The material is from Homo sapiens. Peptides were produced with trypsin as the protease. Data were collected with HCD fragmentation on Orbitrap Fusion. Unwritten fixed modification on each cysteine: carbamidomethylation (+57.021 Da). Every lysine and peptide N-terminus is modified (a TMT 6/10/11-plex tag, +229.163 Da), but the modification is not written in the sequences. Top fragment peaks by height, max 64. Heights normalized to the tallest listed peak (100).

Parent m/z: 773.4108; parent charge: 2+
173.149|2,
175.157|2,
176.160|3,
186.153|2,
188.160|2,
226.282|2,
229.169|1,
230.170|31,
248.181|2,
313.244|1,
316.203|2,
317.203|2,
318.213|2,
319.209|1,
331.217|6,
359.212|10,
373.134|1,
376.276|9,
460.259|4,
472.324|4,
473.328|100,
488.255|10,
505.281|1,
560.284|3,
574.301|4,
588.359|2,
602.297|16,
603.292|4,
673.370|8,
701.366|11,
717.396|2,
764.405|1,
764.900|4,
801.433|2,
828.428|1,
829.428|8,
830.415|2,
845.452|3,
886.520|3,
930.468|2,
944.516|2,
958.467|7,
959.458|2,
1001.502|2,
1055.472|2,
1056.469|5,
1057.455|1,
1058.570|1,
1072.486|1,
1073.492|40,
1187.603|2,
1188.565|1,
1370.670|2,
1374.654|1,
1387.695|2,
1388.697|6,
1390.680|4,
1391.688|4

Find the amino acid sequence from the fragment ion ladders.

For precursor m/z 773.4108 and charge 2+: neutral mass 1544.807 Da.

Series: y; read from: C-terminus; start: water plus a proton (19.018):
y1 376.276: +357.258 = K(+229.16)
y2 473.328: +97.052 = P
y3 588.359: +115.031 = D
y4 717.396: +129.037 = E
y5 845.452: +128.056 = Q
y6 944.516: +99.064 = V
y7 1058.570: +114.054 = N
y8 1187.603: +129.033 = E
What remains between the final y ion and the whole peptide (MH+)? 358.21 = E with the terminal +229.16

b fragments, read from the N-terminus, starting with one proton (1.007):
b1 359.212: +358.205 = E with the terminal +229.16
b2 488.255: +129.043 = E
b3 602.297: +114.042 = N
b4 701.366: +99.069 = V
b5 829.428: +128.062 = Q
b6 958.467: +129.039 = E
b7 1073.492: +115.025 = D
From the last b ion to the whole peptide (MH+ - H2O): 454.31 = a gap (could be K(+229.16) + P, in either order)

Matched peptide: EENVQEDPK. Calculated mass: 1544.809 Da.

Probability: 0.99
Annotated peaks: cleaved tag (230.170) | a1 (331.217) | b1 (359.212) | internal QED (373.134) | y1 (376.276) | a2 (460.259) | y2 (473.328) | b2 (488.255) | a3 (574.301) | y3 (588.359) | b3 (602.297) | a4 (673.370) | b4 (701.366) | y4 (717.396) | p-H2O^2 (764.405) | p-NH3^2 (764.900) | a5 (801.433) | y5-NH3 (828.428) | b5 (829.428) | y5 (845.452) | a6 (930.468) | y6 (944.516) | b6 (958.467) | b7-H2O (1055.472) | b7-NH3 (1056.469) | y7 (1058.570) | b7 (1073.492) | y8 (1187.603)